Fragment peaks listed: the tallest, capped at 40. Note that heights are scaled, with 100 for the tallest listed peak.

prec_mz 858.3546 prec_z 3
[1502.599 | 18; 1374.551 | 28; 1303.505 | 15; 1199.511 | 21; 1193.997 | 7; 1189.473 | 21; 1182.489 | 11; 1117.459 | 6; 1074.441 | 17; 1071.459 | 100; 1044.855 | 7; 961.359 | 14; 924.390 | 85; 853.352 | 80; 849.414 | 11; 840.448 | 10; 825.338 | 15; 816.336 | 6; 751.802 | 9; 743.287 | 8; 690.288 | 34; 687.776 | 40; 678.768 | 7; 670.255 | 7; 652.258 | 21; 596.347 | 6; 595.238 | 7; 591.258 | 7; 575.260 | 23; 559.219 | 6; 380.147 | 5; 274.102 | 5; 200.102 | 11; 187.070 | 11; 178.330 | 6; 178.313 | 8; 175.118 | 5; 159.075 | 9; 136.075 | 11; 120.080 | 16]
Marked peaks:
mz,ion
120.080,immonium F
136.075,immonium Y
159.075,a2+
175.118,y1+
187.070,b2+
200.102,internal-AQ
274.102,b3+
380.147,internal-SEY
575.260,y4+
591.258,y9-H2O++
595.238,b10++
652.258,b11++
678.768,b12-H2O++
687.776,b12++
690.288,y5+
743.287,b13-NH3++
751.802,b13++
816.336,b14-H2O++
825.338,b14++
853.352,y6+
924.390,y7+
961.359,b8+
1071.459,y8+
1074.441,b9+
1182.489,y9-NH3+
1189.473,b10+
1193.997,y19++
1199.511,y9+
1303.505,b11+
1374.551,b12+
1502.599,b13+
Interpretation: DASEYEHELDNAQFAYDTAC(nem)R - firm, 99%
Theoretical neutral mass: 2572.0449 Da; Error: -1.1 ppm; Intensity explained: 91%; Backbone bonds with an ion: 13 of 20; Measured neutral mass: 2572.042 Da

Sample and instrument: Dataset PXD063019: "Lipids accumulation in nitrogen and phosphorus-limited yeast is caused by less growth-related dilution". Species in the dataset: Yarrowia lipolytica and Rhodotorula toruloides. The sample: strain: IFO0880; material: cells; method: label-free data-dependent acquisition, Orbitrap Fusion Lumos. The sample was digested using trypsin. The fragmentation method was HCD.